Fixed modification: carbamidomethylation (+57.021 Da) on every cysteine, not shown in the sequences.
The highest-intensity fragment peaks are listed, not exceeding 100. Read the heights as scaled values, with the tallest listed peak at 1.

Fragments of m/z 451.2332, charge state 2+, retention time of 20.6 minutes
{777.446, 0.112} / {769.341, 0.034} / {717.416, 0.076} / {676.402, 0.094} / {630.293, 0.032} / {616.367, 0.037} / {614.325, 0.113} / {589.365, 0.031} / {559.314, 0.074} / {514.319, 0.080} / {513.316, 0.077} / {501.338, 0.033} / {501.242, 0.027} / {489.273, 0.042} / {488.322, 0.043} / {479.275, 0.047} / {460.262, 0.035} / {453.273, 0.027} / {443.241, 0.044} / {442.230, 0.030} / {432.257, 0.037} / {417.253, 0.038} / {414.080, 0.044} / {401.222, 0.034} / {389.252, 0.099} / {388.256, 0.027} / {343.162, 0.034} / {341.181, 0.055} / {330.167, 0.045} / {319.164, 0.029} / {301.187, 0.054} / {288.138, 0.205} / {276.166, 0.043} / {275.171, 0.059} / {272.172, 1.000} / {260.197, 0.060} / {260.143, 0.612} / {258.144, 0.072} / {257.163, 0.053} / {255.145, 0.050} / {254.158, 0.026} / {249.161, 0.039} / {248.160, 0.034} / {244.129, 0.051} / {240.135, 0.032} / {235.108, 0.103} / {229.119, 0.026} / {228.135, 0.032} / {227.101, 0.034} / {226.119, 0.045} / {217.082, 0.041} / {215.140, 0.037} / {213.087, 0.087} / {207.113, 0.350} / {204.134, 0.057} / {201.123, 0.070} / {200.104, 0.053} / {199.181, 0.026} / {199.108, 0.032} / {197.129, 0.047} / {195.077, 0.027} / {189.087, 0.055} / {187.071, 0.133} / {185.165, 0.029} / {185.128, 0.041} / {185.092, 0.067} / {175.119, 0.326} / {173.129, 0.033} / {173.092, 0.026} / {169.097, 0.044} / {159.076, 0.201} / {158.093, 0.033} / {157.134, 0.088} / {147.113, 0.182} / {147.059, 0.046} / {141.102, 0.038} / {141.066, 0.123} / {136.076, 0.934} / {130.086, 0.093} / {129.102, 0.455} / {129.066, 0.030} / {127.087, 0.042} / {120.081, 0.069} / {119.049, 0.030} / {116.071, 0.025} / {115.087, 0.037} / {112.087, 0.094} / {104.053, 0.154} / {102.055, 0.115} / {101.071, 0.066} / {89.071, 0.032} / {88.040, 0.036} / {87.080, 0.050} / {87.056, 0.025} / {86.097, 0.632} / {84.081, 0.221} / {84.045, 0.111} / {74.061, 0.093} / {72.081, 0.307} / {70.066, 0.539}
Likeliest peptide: [Carbamyl]-MIINDPR, probability 85% / something unlisted, probability 15%
Precursor mass error: +3.4 ppm | Intensity explained: 38% | Bond coverage: 4 of 6 | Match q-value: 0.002 | Protein match: Pre-mRNA-processing factor 40 homolog A (PRPF40A, O75400) | Precursor neutral mass: 900.452 Da
Fragment annotation: 175.12 -> y1, 272.17 -> y2, 501.24 -> y4, 614.33 -> y5, 288.14 -> b2, 401.22 -> b3, 630.29 -> b5, 158.09 -> y1-NH3, 255.15 -> y2-NH3, 147.06 -> a1, 260.14 -> a2, 442.23 -> p-H2O++, 343.16 -> IND internal, 70.07 -> imm(P), 86.10 -> imm(L/I), 87.06 -> imm(N), 88.04 -> imm(D), 104.05 -> imm(M), 112.09 -> imm(R-NH3)

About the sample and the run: Sample organism: Homo sapiens. RNA pull-down with streptavidin magnetic beads; eluted proteins were run on SDS-PAGE and Coomassie stained, then in-gel digested with trypsin and desalted on C18; analysed by nanoLC-MS/MS (60 min gradient, C18) on a Q Exactive HF-X with DDA in positive mode. Conditions of this sample: treatment: bait: biotinylated LINC00955 RNA probe. The peptides result from digestion with trypsin. Ions fragmented via HCD.